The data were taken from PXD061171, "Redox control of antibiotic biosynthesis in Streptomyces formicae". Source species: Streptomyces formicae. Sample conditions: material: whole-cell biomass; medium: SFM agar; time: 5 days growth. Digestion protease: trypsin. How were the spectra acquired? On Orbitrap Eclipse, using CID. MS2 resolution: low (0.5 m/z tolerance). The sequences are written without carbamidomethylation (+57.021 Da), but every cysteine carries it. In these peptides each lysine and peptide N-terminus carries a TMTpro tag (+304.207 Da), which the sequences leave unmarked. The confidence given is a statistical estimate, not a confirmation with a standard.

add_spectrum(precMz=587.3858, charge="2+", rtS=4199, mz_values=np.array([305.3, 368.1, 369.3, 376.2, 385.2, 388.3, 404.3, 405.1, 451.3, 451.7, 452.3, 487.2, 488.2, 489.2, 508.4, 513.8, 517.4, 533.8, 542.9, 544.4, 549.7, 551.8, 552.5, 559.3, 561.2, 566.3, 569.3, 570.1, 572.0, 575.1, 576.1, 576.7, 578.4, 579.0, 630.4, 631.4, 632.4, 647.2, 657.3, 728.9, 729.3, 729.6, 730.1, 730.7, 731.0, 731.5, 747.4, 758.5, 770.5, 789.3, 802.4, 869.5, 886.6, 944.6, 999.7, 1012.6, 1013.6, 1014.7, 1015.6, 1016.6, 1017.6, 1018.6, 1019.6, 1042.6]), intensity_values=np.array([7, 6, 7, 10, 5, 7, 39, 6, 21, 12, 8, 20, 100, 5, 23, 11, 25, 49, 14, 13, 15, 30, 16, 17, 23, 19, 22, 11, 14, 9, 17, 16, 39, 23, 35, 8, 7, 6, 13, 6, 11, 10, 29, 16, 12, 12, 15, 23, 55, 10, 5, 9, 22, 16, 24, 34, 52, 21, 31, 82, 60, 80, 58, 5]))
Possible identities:
1. VLIQQLR	almost certain, 99%
Molecular formula: C47[13C]7H97N13[15N]2O13; Theoretical neutral mass: 1172.7566 Da; Precursor error: +0.4 ppm; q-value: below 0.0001; Source protein: Transcriptional regulator, HxlR family (KY5_5149, A0A291QF72); Location: 53-59; Observed mass: 1172.757 Da; Stretches of unproven order: none
Interpreted peaks:
| m/z | ion |
|---|---|
| 770.5 | y6+ |
| 404.3 | b1+ |
| 578.4 | precursor-H2O++ |
| 630.4 | b3+ |
| 517.4 | b2+ |
| 999.7 | b6+ |
| 758.5 | b4+ |
| 886.6 | b5+ |
| 544.4 | y4+ |
| 657.3 | y5+ |
| 376.2 | a1+ |
| 869.5 | b5-NH3+ |
| 631.4 | b3+ iso1 |
| 405.1 | b1+ iso1 |